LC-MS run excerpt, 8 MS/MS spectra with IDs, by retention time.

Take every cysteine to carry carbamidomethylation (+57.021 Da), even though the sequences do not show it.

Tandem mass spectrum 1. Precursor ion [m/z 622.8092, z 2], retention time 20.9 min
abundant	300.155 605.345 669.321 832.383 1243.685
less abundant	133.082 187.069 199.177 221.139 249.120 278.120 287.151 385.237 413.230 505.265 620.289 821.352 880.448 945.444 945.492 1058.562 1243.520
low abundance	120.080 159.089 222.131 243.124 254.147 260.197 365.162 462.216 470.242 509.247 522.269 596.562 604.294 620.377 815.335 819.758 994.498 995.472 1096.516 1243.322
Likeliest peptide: GELIYSTYNGK, probability 0.90
Modifications: none; Theoretical neutral mass: 1243.6085 Da; Bond coverage: 4 of 10
Assigned peaks: 187.069 -> b2 | 300.155 -> b3 | 413.230 -> b4 | 669.321 -> y6 | 815.335 -> y7-NH3 | 832.383 -> y7 | 945.444 -> y8 | 1058.562 -> y9

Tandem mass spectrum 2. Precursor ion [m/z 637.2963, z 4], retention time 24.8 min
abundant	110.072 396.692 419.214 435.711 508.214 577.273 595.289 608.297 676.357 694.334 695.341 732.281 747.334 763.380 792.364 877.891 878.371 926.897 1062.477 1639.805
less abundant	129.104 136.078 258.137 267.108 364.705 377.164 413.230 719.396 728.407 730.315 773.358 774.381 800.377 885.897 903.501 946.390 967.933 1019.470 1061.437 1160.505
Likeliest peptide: HEQLSVSEITHACFDPSSQM[Oxidation]VK, probability 0.90
Modifications: oxidation on M20; Theoretical neutral mass: 2545.1577 Da; Bond coverage: 7 of 21
Assigned peaks: 110.072 -> H immonium | 129.104 -> y1-H2O | 267.108 -> b2 | 377.164 -> b3-H2O | 396.692 -> y7++ | 577.273 -> b5-H2O | 595.289 -> b5 | 608.297 -> y5 | 676.357 -> b6-H2O | 694.334 -> b6 | 695.341 -> y6 | 763.380 -> b7-H2O | 774.381 -> y7-H2O | 792.364 -> y7 | 877.891 -> b15++ | 926.897 -> y16++ | 967.933 -> y17-NH3++ | 1639.805 -> b14

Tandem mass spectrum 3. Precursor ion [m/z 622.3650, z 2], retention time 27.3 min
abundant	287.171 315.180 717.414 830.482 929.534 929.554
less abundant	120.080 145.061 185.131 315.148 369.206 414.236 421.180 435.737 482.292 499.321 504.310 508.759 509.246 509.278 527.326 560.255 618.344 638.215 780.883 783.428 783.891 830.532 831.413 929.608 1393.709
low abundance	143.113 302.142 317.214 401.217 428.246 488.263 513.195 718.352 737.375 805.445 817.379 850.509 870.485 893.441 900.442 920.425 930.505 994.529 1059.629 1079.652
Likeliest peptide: SGGIVLVSDVVAK, probability 0.99
Modifications: none; Theoretical neutral mass: 1242.7184 Da; Bond coverage: 6 of 12
Assigned peaks: 145.061 -> b2 | 317.214 -> y3 | 414.236 -> b5 | 499.321 -> a6 | 527.326 -> b6 | 618.344 -> y6 | 717.414 -> y7 | 830.482 -> y8 | 929.554 -> y9 | 1079.652 -> b12-H2O

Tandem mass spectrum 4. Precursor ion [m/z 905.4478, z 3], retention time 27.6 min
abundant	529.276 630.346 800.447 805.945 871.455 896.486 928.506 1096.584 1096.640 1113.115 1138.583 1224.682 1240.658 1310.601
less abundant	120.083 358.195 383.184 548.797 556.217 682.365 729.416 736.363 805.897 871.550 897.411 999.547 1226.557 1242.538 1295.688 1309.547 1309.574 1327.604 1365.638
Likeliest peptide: LDGPLSVNEDEGTFGSPAGAAVTPTSPK, probability 0.90
Modifications: none; Theoretical neutral mass: 2713.3083 Da; Bond coverage: 12 of 27
Assigned peaks: 120.083 -> F immonium | 383.184 -> b4 | 548.797 -> y12++ | 630.346 -> y6 | 682.365 -> b7 | 729.416 -> y7 | 736.363 -> y16-NH3++ | 800.447 -> y8 | 871.455 -> y9 | 928.506 -> y10 | 999.547 -> y11 | 1096.584 -> y12 | 1226.557 -> b12 | 1240.658 -> y14 | 1309.574 -> b13-H2O | 1310.601 -> b13-NH3 | 1327.604 -> b13

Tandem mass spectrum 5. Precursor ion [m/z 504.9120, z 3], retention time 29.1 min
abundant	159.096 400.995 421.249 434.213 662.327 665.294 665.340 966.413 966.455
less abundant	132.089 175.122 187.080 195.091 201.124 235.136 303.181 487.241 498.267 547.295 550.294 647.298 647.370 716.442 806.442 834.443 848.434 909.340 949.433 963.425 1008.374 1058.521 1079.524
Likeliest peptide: HGIIEDWDLMQR, probability 0.99
Modifications: none; Theoretical neutral mass: 1511.7191 Da; Bond coverage: 9 of 11
Assigned peaks: 175.122 -> y1 | 195.091 -> b2 | 303.181 -> y2 | 421.249 -> b4 | 434.213 -> y3 | 547.295 -> y4 | 550.294 -> b5 | 647.298 -> b6-H2O | 662.327 -> y5 | 665.340 -> b6 | 848.434 -> y6 | 963.425 -> y7 | 966.413 -> b8 | 1079.524 -> b9

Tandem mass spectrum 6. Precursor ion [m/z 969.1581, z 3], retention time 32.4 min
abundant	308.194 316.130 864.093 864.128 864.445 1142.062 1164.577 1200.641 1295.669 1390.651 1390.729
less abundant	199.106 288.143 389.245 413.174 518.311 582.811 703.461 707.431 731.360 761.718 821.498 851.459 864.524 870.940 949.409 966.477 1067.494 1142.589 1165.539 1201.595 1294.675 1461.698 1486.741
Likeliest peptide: WEPPIPLGKPDVDAPEPTDYAVELEK, probability 0.90
Modifications: none; Theoretical neutral mass: 2904.4433 Da; Bond coverage: 10 of 25
Assigned peaks: 199.106 -> int. PT | 288.143 -> a2 | 308.194 -> int. PPI | 316.130 -> b2 | 389.245 -> y3 | 413.174 -> b3 | 582.811 -> y10++ | 731.360 -> y13++ | 851.459 -> y7 | 966.477 -> y8 | 1067.494 -> y9 | 1142.062 -> y21++ | 1164.577 -> y10 | 1295.669 -> y24++ | 1390.651 -> y12 | 1461.698 -> y13

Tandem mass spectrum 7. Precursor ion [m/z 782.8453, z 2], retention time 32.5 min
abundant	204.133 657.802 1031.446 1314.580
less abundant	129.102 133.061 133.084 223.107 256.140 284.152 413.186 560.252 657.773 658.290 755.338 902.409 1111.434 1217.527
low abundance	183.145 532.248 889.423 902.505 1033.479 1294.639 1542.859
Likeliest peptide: SYPWEFYCLDGK, probability 0.99
Modifications: only the fixed ones; Theoretical neutral mass: 1563.6704 Da; Bond coverage: 6 of 11
Assigned peaks: 129.102 -> y1-H2O | 204.133 -> y2 | 223.107 -> a2 | 413.186 -> int. PWE | 560.252 -> int. PWEF | 657.802 -> y10++ | 755.338 -> y6 | 902.409 -> y7 | 1031.446 -> y8 | 1217.527 -> y9 | 1314.580 -> y10

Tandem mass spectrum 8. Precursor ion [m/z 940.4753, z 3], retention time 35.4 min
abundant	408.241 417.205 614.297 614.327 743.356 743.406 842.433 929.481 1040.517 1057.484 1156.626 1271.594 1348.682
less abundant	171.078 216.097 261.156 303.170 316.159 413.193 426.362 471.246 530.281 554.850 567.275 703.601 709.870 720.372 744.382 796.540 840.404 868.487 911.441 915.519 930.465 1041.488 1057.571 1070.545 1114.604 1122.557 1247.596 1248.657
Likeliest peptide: FLFPQNNLCITSIDVQSVEPVDQR, probability 0.90
Modifications: only the fixed ones; Theoretical neutral mass: 2818.3960 Da; Bond coverage: 11 of 23
Assigned peaks: 216.097 -> int. QS | 261.156 -> b2 | 303.170 -> y2 | 408.241 -> b3 | 413.193 -> y7-NH3++ | 614.327 -> y5 | 743.356 -> y6 | 842.433 -> y7 | 911.441 -> y8-H2O | 929.481 -> y8 | 1040.517 -> y9-NH3 | 1156.626 -> y10 | 1247.596 -> b10 | 1271.594 -> y11 | 1348.682 -> b11

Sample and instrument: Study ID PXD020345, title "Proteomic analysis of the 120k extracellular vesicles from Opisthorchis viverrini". Material from Opisthorchis viverrini was analysed. Experimental condition: material: 120k extracellular vesicles from adult worm excretory/secretory products; medium: RPMI 1640 with 1% glucose; extract: intravesicular cargo proteins (sonication release); fraction: gel slice 3. The sample was digested using trypsin. MS/MS acquired on TripleTOF 6600.